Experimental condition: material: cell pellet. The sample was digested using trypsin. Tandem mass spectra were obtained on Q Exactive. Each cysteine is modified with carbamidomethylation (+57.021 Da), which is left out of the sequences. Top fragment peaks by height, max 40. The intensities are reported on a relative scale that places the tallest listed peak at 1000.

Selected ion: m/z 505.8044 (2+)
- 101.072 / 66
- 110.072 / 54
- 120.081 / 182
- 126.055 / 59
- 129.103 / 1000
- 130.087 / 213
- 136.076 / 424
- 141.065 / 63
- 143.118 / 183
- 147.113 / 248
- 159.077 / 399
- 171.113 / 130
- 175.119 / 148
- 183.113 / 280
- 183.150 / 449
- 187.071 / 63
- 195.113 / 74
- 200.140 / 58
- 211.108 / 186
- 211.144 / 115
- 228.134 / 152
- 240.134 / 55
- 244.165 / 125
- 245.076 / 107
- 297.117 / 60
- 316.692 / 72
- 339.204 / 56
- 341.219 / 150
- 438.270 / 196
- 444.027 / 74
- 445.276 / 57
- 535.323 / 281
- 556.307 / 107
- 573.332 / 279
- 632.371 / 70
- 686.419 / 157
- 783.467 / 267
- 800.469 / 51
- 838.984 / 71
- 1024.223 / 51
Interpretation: LNPIQANLK, probability 99%
Mods: none | Precursor error: +2.2 ppm | Matched intensity: 45% | Bond coverage: 5 of 8 | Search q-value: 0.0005 | Precursor neutral mass: 1009.594 Da
Matched peaks:
  101.072 imm(Q)
  129.103 y_1-H2O
  130.087 y_1-NH3
  147.113 y_1
  200.140 a_2
  211.108 b_2-NH3
  228.134 b_2
  339.204 internal-PIQ
  438.270 b_4
  445.276 y_4
  556.307 y_5-NH3
  573.332 y_5
  686.419 y_6
  783.467 y_7